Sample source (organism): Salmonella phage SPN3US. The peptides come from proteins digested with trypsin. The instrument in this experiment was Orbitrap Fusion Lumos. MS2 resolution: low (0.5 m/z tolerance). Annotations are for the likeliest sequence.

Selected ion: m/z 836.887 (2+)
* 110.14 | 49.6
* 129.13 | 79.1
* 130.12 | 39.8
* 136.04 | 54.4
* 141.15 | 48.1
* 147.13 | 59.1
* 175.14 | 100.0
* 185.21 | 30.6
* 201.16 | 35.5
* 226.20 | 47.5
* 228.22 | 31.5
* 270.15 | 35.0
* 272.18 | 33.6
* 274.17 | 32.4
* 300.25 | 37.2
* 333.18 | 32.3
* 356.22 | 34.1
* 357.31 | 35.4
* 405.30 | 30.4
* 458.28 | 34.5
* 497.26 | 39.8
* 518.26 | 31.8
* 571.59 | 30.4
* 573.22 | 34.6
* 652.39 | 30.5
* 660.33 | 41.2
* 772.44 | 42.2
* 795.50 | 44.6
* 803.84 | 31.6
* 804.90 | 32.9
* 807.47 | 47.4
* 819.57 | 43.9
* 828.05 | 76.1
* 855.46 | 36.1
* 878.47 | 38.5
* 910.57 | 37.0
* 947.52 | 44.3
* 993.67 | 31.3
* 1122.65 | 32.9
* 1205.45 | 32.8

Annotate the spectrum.
175.14 y(1)+, 274.17 y(2)+, 458.28 y(4)+, 660.33 y(6)+, 807.47 y(7)+, 878.47 y(8)+, 993.67 y(9)+, 497.26 y(9)++, 1122.65 y(10)+, 333.18 b(3)+, 828.05 prec-H2O++

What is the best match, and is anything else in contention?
{"NAM(ox)AM(ox)EDAFTTALVR": "99%"}

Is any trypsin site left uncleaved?
No site was missed.